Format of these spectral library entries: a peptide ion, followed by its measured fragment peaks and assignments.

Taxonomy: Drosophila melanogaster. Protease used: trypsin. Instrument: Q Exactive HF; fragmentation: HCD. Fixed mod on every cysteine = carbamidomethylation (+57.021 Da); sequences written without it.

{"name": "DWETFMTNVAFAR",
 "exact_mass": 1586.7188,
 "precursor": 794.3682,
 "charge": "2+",
 "peaks": [[117.39, 2], [119.59, 3], [120.08, 13, "imm F"], [125.39, 2], [126.21, 2], [126.23, 3], [128.62, 4], [130.07, 21], [132.08, 17], [143.05, 21], [153.86, 2], [154.25, 3], [159.09, 14, "imm W"], [164.85, 2], [169.08, 4], [175.12, 22, "y1"], [183.98, 2], [185.09, 3], [187.09, 15], [195.08, 2], [199.34, 2], [213.09, 8, "internal ET-H2O"], [213.83, 2], [221.13, 4, "internal TF-CO"], [225.07, 2], [231.10, 3, "internal ET"], [236.09, 2], [246.16, 11, "y2"], [249.12, 3, "internal TF"], [256.11, 9], [274.12, 94, "a2"], [284.10, 40, "b2-H2O"], [302.11, 81, "b2"], [314.10, 4], [314.15, 2], [316.13, 3, "internal WE"], [347.14, 3, "internal MTN"], [360.15, 5], [393.23, 27, "y3"], [413.15, 3, "b3-H2O"], [413.95, 4], [414.01, 3], [431.16, 19, "b3"], [464.26, 30, "y4"], [496.18, 2], [514.19, 27, "b4-H2O"], [532.20, 10, "b4"], [563.33, 12, "y5"], [633.25, 3], [661.26, 9, "b5-H2O"], [677.37, 31, "y6"], [759.52, 4], [778.42, 74, "y7"], [780.42, 3], [909.46, 100, "y8"], [1056.53, 82, "y9"], [1139.58, 4, "y10-H2O"], [1157.29, 3], [1157.58, 82, "y10"], [1220.27, 2], [1268.61, 10, "y11-H2O"], [1286.63, 39, "y11"], [1288.59, 3]]}
Confidence in the match: 99%